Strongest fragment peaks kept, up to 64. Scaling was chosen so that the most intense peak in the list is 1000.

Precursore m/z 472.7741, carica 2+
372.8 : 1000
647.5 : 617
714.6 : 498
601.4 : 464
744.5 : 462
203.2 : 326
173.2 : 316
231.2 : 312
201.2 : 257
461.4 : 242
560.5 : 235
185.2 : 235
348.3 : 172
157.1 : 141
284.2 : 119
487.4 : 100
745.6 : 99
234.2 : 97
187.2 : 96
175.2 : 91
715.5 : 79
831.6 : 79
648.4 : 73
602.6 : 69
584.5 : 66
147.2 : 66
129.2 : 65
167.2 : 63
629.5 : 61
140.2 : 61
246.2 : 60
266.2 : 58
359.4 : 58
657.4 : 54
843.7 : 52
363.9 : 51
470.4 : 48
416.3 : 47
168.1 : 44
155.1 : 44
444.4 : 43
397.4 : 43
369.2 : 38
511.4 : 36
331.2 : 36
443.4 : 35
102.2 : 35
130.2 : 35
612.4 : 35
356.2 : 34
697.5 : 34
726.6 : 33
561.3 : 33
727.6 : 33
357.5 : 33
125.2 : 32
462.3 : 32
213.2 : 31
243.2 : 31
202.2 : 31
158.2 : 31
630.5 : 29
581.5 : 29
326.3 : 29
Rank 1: LSPSVINSK [99%]
Modifications: none; Monoisotopic mass: 943.5338 Da; Explained intensity: 56%; Backbone bonds with an ion: 8 of 8; Protein match: Ribonuclease R (rnr, Q9RXG0); Residues: 366-374; Organism: Deinococcus radiodurans; Observed mass: 943.534 Da; Stretches of unproven order: none
Peak assignments: 147.2 y1 | 234.2 y2 | 348.3 y3 | 461.4 y4 | 231.2 y4 2+ | 560.5 y5 | 647.5 y6 | 744.5 y7 | 372.8 y7 2+ | 831.6 y8 | 416.3 y8 2+ | 201.2 b2 | 129.2 y1-H2O | 331.2 y3-NH3 | 443.4 y4-H2O | 444.4 y4-NH3 | 629.5 y6-H2O | 726.6 y7-H2O | 173.2 a2 | 462.3 y4 iso1 | 561.3 y5 iso1 | 648.4 y6 iso1 | 745.6 y7 iso1

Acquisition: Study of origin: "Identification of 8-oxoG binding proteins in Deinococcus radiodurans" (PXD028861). In terms of species, the sample is from Deinococcus radiodurans R1 = ATCC 13939 = DSM 20539. Experimental condition: strain: R1 (ATCC 13939); material: whole-cell lysate; genotype: wild type; treatment: 8-oxoG-modified RNA bait; medium: TGY; time: harvested at OD600 0.8; extract: RNA affinity pull-down eluate. The digestion used trypsin. Fragmentation was carried out by HCD. Fragment m/z values are accurate only to about 0.5.